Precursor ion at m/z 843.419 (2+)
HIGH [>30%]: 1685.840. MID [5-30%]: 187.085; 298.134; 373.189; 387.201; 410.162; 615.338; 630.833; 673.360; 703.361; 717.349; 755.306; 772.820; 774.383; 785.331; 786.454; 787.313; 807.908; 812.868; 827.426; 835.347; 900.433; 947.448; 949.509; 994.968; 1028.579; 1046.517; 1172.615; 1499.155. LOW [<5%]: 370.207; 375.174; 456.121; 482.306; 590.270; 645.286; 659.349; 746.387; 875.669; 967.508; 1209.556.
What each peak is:
y5 673.360
y6 786.454
b8 787.313
y14++ 807.908
y8 1028.579
y10 1172.615
prec 1685.840
Ranking:
#1 APDTEGSELLQQLER: 90%
Formula: C70H116N20O28; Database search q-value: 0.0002; Organism: Mus musculus

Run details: Taxon: Mus musculus. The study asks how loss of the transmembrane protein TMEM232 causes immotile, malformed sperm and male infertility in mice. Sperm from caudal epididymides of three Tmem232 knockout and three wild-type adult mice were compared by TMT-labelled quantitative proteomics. Conditions of this sample: material: sperm from caudal epididymis; time: 8 weeks old; multiplexed genotypes: Tmem232 knockout and wild type. Protease used: trypsin. Mass spectrometer: timsTOF Pro. Fragment m/z values are singly charged equivalents where a charge could be assigned, and as recorded otherwise.